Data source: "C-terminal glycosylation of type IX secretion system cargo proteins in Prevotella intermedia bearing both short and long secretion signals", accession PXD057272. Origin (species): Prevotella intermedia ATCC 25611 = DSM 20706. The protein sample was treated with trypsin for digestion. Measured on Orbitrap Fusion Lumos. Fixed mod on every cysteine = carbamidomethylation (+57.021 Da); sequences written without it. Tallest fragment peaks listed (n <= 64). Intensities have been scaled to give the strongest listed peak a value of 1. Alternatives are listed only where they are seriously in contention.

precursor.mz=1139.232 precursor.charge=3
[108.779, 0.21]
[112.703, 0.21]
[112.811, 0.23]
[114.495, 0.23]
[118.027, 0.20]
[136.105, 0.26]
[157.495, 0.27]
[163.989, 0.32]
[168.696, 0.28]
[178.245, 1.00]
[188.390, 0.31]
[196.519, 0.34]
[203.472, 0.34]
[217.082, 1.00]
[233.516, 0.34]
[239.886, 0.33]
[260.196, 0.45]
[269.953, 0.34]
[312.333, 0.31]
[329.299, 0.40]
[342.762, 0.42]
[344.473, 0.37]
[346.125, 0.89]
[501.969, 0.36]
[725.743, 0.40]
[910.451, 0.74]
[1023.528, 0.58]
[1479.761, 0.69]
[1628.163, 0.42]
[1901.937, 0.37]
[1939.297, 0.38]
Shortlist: {"TDELGAEEGEPRPADIEKLDQVLYVDASDLK": "60%"}
Ion assignments:
| m/z | ion |
|---|---|
| 217.082 | b2 |
| 346.125 | b3 |
| 910.451 | y8 |
| 1023.528 | y9 |
| 260.196 | y2 |